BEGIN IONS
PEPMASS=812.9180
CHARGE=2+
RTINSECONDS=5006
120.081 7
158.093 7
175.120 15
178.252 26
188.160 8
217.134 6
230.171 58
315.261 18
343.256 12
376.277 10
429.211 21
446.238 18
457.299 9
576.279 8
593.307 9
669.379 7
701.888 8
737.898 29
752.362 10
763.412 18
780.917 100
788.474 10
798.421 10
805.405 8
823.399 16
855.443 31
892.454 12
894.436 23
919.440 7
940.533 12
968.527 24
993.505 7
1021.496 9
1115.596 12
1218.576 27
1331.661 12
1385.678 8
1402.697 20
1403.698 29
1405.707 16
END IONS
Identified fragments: 175.120: y1 | 446.238: y4 | 593.307: y5 | 763.412: y7 | 892.454: y8 | 1021.496: y9 | 343.256: b1 | 457.299: b3 | 919.440: b7 | 158.093: y1-17 | 429.211: y4-17 | 576.279: y5-17 | 1218.576: y12-64 | 669.379: b5-64 | 798.421: b6-64 | 855.443: b7-64 | 968.527: b8-64 | 1115.596: b9-64 | 315.261: a1 | 780.917: p-64(2+) | 120.081: F immonium | 230.171: whole tag
ID: [TMT6plex]-LGGM[Oxidation]EEGIFPSSR (99%)
Molecular formula: C67[13C]4H114N17[15N]O23S
Explained intensity: 63%
Protein match: ATP-dependent DNA helicase (Dhaf_1514, B8FP41)
Position in protein: 584-596
Organism: Desulfitobacterium hafniense
Observed mass: 1623.821 Da
Cleavage: one end was not made by the enzyme

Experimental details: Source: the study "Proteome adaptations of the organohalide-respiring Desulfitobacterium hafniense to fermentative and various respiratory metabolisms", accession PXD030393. Sample species: Desulfitobacterium hafniense DCB-2. Conditions of this sample: strain: DCB-2; material: cells; extract: OFF-Gel peptide fraction; fraction: 02. The protease used was trypsin. The measurements used Orbitrap Fusion Lumos as the mass spectrometer and HCD for fragmentation.